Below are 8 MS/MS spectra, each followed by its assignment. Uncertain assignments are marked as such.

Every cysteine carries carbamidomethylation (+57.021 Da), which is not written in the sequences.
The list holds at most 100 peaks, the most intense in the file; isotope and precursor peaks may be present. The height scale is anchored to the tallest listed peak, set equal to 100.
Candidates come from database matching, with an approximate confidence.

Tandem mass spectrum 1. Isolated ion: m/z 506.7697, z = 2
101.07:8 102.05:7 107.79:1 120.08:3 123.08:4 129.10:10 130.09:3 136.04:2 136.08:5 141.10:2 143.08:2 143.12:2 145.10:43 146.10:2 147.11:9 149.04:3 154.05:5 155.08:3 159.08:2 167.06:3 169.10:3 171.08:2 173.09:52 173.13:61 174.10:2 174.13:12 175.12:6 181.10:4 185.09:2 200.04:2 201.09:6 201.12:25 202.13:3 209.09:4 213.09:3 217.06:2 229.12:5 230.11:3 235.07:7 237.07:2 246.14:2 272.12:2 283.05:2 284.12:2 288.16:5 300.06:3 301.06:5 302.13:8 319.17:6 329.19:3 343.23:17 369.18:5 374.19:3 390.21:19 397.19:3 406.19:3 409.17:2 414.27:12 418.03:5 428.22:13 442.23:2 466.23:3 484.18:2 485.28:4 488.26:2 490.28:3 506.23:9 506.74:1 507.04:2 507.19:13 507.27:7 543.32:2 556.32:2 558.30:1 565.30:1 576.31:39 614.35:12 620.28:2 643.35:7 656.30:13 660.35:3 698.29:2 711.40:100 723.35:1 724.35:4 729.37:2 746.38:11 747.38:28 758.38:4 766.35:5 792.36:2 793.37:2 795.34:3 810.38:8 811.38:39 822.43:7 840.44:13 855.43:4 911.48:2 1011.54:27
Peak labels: 147.11 (y(1)), 343.23 (y(3)), 414.27 (y(4)), 543.32 (y(5)), 614.35 (y(6)), 711.40 (y(7)), 840.44 (y(8)), 911.48 (y(9)), 173.09 (b(2)), 302.13 (b(3)), 129.10 (y(1)-H2O), 130.09 (y(1)-NH3), 822.43 (y(8)-H2O), 155.08 (b(2)-H2O), 284.12 (b(3)-H2O), 145.10 (a(2)), 272.12 (internal AEA), 369.18 (internal AEPA), 466.23 (internal PAEAP), 565.30 (internal PAEAPV), 102.05 (immonium E), 146.10 (a(2) M+1), 174.10 (b(2) M+1)
Ranked matches:
  TAEPAEAPVK	99%

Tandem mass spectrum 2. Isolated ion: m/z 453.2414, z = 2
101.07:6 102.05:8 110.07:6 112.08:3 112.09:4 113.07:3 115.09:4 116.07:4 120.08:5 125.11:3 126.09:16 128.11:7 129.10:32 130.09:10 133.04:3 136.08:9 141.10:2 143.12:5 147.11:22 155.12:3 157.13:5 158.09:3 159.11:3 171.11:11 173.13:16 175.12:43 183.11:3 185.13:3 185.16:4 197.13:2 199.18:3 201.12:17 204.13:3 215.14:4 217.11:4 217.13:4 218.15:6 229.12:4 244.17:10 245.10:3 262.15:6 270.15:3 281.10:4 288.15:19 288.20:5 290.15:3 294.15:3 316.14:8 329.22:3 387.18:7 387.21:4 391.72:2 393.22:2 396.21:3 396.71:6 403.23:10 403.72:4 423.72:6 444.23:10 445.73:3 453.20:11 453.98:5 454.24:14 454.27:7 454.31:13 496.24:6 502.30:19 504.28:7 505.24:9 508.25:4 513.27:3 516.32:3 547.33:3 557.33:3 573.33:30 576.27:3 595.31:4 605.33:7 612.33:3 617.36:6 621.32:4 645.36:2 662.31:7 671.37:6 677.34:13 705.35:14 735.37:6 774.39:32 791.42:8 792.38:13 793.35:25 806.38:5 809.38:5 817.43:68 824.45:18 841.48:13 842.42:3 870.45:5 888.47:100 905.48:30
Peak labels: 147.11 (y(1)), 294.15 (y(2)), 393.22 (y(3)), 508.25 (y(4)), 621.32 (y(5)), 735.37 (y(6)), 171.11 (b(1)), 513.27 (b(4)), 612.33 (b(5)), 129.10 (y(1)-H2O), 130.09 (y(1)-NH3), 329.22 (y(3)-CH4SO), 557.33 (y(5)-CH4SO), 671.37 (y(6)-CH4SO), 496.24 (b(4)-NH3), 595.31 (b(5)-NH3), 143.12 (a(1))
Ranked matches:
  [Acetyl]-KNLDVM[Oxidation]K	20%
  [Acetyl]-KNIDVM[Oxidation]K	20%
The I/L forms fit the peaks equally well.

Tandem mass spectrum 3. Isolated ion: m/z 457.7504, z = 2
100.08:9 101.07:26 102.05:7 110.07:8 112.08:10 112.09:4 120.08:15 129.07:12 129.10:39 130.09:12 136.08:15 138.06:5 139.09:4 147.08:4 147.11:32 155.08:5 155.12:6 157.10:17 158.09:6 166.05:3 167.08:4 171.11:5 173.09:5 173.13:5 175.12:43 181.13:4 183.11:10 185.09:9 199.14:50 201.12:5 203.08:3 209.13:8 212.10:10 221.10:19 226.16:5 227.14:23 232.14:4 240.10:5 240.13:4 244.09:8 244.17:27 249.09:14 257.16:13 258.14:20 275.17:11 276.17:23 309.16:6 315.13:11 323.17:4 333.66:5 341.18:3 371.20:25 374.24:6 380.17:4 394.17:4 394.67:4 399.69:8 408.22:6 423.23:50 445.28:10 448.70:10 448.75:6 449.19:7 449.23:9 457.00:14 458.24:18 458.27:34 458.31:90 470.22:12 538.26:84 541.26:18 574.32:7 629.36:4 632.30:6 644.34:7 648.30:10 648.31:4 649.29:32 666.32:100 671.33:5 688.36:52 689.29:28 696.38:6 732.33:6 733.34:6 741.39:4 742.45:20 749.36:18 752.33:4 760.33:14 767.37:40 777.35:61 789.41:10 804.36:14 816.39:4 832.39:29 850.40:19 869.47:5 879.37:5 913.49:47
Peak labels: 147.11 (y(1)), 275.17 (y(2)), 374.24 (y(3)), 445.28 (y(4)), 574.32 (y(5)), 688.36 (y(6)), 789.41 (y(7)), 227.14 (b(2)), 341.18 (b(3)), 470.22 (b(4)), 541.26 (b(5)), 129.10 (y(1)-H2O), 130.09 (y(1)-NH3), 257.16 (y(2)-H2O), 258.14 (y(2)-NH3), 671.33 (y(6)-NH3), 209.13 (b(2)-H2O), 323.17 (b(3)-H2O), 199.14 (a(2)), 448.75 (precursor-H2O²⁺), 315.13 (internal NEA), 101.07 (immonium Q), 102.05 (immonium E)
Ranked matches:
  [Delta:H(2)C(2)]-VTNEAVQK	90%

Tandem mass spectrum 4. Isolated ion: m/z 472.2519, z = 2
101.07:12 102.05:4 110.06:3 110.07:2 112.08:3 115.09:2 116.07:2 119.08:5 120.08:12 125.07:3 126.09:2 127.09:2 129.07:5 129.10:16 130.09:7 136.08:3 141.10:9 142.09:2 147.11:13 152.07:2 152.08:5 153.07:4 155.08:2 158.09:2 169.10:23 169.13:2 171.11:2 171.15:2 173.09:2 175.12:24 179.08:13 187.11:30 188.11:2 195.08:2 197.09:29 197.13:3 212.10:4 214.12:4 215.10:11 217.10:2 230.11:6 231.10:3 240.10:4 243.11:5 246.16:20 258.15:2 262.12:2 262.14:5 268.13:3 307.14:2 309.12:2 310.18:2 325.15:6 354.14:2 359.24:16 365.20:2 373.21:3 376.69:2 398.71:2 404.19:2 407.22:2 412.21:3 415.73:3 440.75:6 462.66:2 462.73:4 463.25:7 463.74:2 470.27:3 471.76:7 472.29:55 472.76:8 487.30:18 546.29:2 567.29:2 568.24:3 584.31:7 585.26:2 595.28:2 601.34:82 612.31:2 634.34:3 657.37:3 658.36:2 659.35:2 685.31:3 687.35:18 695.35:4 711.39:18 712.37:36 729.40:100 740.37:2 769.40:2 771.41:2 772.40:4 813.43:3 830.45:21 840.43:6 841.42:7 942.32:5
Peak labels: 175.12 (y(1)), 246.16 (y(2)), 359.24 (y(3)), 487.30 (y(4)), 601.34 (y(5)), 729.40 (y(6)), 365.20 (y(6)²⁺), 830.45 (y(7)), 415.73 (y(7)²⁺), 215.10 (b(2)), 585.26 (b(5)), 158.09 (y(1)-NH3), 470.27 (y(4)-NH3), 584.31 (y(5)-NH3), 712.37 (y(6)-NH3), 813.43 (y(7)-NH3), 407.22 (y(7)-NH3²⁺), 197.09 (b(2)-H2O), 325.15 (b(3)-H2O), 568.24 (b(5)-NH3), 187.11 (a(2)), 463.25 (precursor-H2O²⁺), 463.74 (precursor-NH3²⁺), 212.10 (internal TQ-H2O), 230.11 (internal TQ), 243.11 (internal QN), 101.07 (immonium Q), 188.11 (a(2) M+1)
Ranked matches:
  [Acetyl]-ATQNQLAR	85%

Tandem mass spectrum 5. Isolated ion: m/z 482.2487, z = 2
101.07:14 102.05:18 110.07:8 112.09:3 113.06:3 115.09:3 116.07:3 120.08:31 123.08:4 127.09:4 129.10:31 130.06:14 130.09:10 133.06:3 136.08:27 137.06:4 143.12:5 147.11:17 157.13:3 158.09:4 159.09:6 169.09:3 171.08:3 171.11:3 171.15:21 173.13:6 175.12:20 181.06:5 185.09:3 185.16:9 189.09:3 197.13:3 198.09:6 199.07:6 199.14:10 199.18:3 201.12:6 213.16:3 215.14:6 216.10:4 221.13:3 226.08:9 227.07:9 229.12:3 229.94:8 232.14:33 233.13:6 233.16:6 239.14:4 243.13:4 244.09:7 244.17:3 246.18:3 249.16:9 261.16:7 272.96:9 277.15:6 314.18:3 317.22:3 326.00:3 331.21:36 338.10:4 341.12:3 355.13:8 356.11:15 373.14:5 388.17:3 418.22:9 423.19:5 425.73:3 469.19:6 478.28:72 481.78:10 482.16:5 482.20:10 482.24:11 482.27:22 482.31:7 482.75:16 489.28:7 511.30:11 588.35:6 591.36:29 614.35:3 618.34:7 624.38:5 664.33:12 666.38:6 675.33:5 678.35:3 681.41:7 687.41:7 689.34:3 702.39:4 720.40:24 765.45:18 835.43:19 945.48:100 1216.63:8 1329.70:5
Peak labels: 175.12 (y(1)), 232.14 (y(2)), 331.21 (y(3)), 478.28 (y(4)), 591.36 (y(5)), 720.40 (y(6)), 835.43 (y(7)), 418.22 (y(7)²⁺), 244.09 (b(2)), 373.14 (b(3)), 158.09 (y(1)-NH3), 314.18 (y(3)-NH3), 702.39 (y(6)-H2O), 226.08 (b(2)-H2O), 227.07 (b(2)-NH3), 355.13 (b(3)-H2O), 356.11 (b(3)-NH3), 469.19 (b(4)-NH3), 101.07 (a(1)), 216.10 (a(2)), 102.05 (immonium E), 112.09 (immonium R-NH3), 120.08 (immonium F)
Ranked matches:
  QN[Deamidated]ELFVGR	99%

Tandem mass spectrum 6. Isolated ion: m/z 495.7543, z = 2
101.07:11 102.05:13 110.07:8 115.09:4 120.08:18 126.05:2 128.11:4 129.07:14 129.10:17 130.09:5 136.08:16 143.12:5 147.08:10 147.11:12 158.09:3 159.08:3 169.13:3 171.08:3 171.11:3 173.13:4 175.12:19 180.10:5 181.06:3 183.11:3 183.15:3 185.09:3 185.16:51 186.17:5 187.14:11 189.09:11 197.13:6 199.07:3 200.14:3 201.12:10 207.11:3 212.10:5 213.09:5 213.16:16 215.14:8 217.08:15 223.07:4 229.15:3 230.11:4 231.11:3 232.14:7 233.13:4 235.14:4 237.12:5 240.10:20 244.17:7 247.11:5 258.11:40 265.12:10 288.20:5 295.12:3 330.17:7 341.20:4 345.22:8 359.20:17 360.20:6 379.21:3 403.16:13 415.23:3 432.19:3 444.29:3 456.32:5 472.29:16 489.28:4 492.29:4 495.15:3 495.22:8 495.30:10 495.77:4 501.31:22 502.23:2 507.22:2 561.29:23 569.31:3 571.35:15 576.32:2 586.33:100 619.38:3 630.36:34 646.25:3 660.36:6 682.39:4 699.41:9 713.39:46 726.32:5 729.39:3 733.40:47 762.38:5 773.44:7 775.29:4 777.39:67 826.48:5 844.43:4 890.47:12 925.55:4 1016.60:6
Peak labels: 175.12 (y(1)), 489.28 (y(4)), 586.33 (y(5)), 733.40 (y(6)), 258.11 (b(2)), 502.23 (b(4)), 158.09 (y(1)-NH3), 569.31 (y(5)-NH3), 844.43 (y(7)-NH3), 240.10 (b(2)-H2O), 102.05 (a(1)), 230.11 (a(2)), 101.07 (immonium Q), 120.08 (immonium F)
Ranked matches:
  [Acetyl]-SQFPSQVR	85%

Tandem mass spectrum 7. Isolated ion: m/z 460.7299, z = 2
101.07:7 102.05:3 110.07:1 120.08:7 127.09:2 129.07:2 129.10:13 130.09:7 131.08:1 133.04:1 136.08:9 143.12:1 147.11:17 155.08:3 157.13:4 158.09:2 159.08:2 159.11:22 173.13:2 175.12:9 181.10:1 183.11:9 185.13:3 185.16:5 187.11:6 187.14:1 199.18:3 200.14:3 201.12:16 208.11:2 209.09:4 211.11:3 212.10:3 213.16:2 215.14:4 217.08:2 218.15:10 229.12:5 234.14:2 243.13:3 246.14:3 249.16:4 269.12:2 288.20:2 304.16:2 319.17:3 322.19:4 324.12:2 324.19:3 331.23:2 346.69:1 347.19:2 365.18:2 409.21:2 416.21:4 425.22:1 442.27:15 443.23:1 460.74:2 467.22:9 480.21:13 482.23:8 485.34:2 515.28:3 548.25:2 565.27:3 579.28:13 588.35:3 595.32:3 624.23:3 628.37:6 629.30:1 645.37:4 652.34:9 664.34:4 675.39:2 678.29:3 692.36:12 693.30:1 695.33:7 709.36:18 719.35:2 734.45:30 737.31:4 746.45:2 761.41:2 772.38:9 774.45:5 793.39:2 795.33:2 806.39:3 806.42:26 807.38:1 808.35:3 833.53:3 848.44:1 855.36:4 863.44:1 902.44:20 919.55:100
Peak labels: 175.12 (y(1)), 319.17 (y(3)), 482.23 (y(4)), 595.32 (y(5)), 652.34 (y(6)), 709.36 (y(7)), 806.42 (y(8)), 863.44 (y(9)), 212.10 (b(3)), 269.12 (b(4)), 158.09 (y(1)-NH3), 136.08 (immonium Y)
Ranked matches:
  GGPGGLYGSR	90%

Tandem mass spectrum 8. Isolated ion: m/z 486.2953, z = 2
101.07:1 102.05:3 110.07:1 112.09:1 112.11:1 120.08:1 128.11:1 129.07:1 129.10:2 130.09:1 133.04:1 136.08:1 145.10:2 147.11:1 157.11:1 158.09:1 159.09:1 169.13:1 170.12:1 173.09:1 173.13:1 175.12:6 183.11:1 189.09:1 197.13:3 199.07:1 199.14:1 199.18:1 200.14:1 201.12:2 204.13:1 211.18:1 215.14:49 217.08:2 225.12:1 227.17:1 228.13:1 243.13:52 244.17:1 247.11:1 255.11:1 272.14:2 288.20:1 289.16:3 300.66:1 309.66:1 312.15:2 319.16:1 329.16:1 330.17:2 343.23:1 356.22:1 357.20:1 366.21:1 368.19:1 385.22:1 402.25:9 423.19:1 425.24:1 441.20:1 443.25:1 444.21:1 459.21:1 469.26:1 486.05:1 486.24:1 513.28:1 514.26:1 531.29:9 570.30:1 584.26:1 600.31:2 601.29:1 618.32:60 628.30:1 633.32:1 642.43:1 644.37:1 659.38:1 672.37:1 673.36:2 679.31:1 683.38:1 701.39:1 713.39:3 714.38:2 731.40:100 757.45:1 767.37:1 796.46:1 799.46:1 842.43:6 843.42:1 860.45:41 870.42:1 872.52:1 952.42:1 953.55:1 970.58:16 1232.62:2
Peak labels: 175.12 (y(1)), 289.16 (y(2)), 402.25 (y(3)), 796.46 (b(7)), 157.11 (y(1)-H2O), 158.09 (y(1)-NH3), 272.14 (y(2)-NH3), 385.22 (y(3)-NH3), 970.58 (precursor), 112.09 (immonium R-NH3)
Ranked matches:
  AIIRDLNR via the M+1 peak	20%
  RGDLQLLR via the M+1 peak	20%
Different peptides fit this precursor.

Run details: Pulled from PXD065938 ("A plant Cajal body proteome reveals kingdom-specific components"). Organism: Nicotiana benthamiana. The study isolates plant Cajal bodies from Nicotiana benthamiana leaves by fluorescence-activated nuclei and particle sorting of coilin-GFP-labelled particles and profiles them by label-free proteomics against nuclear input and negative-control samples. TurboID proximity labelling with Cajal body proteins as baits, against free TurboID, complements the isolated proteome. The deposited runs are search-engine peak list partitions, each pooling spectra from all samples of one experiment. Peptides were produced with trypsin as the protease. Charge deconvolution was applied to those fragments whose charge was readable.